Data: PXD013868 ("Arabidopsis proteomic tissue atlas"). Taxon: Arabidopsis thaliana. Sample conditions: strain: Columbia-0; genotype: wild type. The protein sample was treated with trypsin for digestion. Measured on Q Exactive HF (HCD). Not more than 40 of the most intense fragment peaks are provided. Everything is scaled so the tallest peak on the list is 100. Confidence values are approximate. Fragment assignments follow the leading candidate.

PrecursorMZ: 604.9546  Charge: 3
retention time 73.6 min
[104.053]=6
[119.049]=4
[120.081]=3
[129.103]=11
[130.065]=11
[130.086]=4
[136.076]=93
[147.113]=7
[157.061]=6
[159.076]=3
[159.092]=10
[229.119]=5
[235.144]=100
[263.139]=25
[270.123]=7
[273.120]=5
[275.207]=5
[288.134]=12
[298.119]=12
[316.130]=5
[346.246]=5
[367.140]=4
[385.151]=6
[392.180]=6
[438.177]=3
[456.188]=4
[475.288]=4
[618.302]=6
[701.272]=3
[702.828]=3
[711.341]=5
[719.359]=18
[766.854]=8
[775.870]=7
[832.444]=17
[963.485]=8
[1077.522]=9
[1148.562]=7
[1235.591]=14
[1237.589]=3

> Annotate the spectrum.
{"147.113": "y1 +K", "275.207": "y2 +K", "346.246": "y3 +A", "475.288": "y4 +E", "719.359": "y6 +DE", "832.444": "y7 +L", "963.485": "y8 +M", "1077.522": "y9 +N", "1148.562": "y10 +A", "1235.591": "y11 +S", "618.302": "y11++", "711.341": "y12++ +W", "775.870": "y13++ +E", "263.139": "b2 +YV", "392.180": "b3 +E", "129.103": "y1-H2O", "130.086": "y1-NH3", "702.828": "y12-NH3++", "766.854": "y13-H2O++", "235.144": "a2", "159.076": "internal-SA", "229.119": "internal-VE", "273.120": "internal-SAN", "288.134": "internal-EW-CO", "298.119": "internal-EW-H2O", "316.130": "internal-EW", "104.053": "imm. M", "136.076": "imm. Y", "159.092": "imm. W"}

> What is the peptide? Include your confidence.
YVEWSANMLDEEAKK
Posterior probability: 0.99

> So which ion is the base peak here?
The peak at m/z 235.144 belongs to a2, i.e. the first 2 residues (YV), charge 1+, minus CO.

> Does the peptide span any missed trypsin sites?
1 altogether: after K14.